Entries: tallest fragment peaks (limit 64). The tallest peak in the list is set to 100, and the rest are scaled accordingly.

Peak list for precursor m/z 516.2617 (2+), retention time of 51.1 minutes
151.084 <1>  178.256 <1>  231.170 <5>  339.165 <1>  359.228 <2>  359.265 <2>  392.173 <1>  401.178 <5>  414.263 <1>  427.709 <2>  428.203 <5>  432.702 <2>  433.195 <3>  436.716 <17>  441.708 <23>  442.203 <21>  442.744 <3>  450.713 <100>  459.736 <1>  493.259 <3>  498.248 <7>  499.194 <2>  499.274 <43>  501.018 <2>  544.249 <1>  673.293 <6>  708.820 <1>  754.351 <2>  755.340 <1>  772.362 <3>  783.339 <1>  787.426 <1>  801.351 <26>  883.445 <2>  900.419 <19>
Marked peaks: 231.170 (y2) | 359.228 (y3) | 544.249 (b5) | 673.293 (b6) | 801.351 (b7) | 401.178 (b7++) | 900.419 (b8) | 450.713 (b8++) | 783.339 (b7-H2O) | 392.173 (b7-H2O++) | 441.708 (b8-H2O++) | 442.203 (b8-NH3++)
What it could be:
* TAHSFEQVL - 0.99
Molecular formula: C46H70N12O15
Intensity explained: 66%
Bonds covered: 4 of 8
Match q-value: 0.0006
Precursor neutral mass: 1030.509 Da

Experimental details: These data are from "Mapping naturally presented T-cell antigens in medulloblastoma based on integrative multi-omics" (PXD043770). Sample origin: Homo sapiens. Sample details: material: brain tumor tissue; clinical group: medulloblastoma; extract: HLA class I immunoprecipitation (W6/32). The peptides under study were measured in the absence of a protease digestion step. Setup: Orbitrap Fusion Lumos, CID.